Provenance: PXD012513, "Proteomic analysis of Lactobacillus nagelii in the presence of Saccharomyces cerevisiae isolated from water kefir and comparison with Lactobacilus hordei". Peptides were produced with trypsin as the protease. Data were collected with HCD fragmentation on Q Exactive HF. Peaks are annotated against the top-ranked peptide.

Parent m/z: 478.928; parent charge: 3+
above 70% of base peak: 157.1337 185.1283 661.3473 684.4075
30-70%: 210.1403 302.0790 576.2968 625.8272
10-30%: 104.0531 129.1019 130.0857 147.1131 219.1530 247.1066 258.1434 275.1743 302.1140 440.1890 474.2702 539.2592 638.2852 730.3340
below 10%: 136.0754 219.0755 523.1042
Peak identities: 129.1019 (y1-H2O), 130.0857 (y1-NH3), 147.1131 (y1), 157.1337 (a2), 185.1283 (b2), 258.1434 (y2-NH3), 275.1743 (y2), 474.2702 (y4), 576.2968 (y10++), 625.8272 (y11++), 661.3473 (y12++), 684.4075 (y6)
Top candidate: IAVSENHPLAQQK (secure)
Chemical formula: C62H103N19O20 | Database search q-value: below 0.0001 | Source protein: LysR family transcriptional regulator (BSQ49_01860, A0A3S6QMD8) | Position in protein: 168-180